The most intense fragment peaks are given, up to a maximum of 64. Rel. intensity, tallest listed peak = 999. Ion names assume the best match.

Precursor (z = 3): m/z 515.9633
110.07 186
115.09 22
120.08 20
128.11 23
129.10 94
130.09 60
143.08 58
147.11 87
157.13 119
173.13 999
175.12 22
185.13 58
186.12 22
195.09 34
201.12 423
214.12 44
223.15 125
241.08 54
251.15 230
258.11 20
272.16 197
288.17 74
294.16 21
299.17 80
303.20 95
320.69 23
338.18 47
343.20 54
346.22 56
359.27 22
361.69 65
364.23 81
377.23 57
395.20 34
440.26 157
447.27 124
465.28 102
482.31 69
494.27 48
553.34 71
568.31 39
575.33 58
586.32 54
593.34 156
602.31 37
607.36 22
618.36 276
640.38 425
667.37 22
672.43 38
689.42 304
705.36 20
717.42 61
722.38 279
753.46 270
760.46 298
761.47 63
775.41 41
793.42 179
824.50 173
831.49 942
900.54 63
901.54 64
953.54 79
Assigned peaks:
147.11 y1
303.20 y3
440.26 y4
553.34 y5
640.38 y6
320.69 y6++
753.46 y7
377.23 y7++
824.50 y8
953.54 y9
251.15 b2
364.23 b3
465.28 b4
593.34 b5
722.38 b6
361.69 b6++
793.42 b7
129.10 y1-H2O
130.09 y1-NH3
346.22 b3-H2O
447.27 b4-H2O
575.33 b5-H2O
288.17 b5-H2O++
705.36 b6-NH3
775.41 b7-H2O
223.15 a2
157.13 int(AL-CO)
173.13 int(LS-CO)
185.13 int(AL)
195.09 int(HG)
201.12 int(LS)
258.11 int(QE)
272.16 int(ALS)
294.16 int(HGV)
338.18 int(SIH)
343.20 int(LTQ)
395.20 int(SIHG)
110.07 immonium H
Sequence: HLLTQEALSIHGVK
Certainty: 0.99
Alternatives: none found
PTMs: none | Calculated monoisotopic mass: 1544.8675 Da | Precursor mass error: +0.4 ppm | Matched intensity: 66% | From protein: Delta-1-pyrroline-5-carboxylate synthase (ALDH18A1, P54886) | Organism: Homo sapiens | Neutral mass: 1544.868 Da | Residues the ladder does not order: H1-L2, G12-V13

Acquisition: Species of origin: Homo sapiens. Recorded for this sample: run type: fraction series; strain: Hep3B; material: cells; health: hepatocellular carcinoma; method: Q Exactive, data-dependent LC-MS/MS; fraction: fraction 10. For these spectra the fragmentation method was HCD.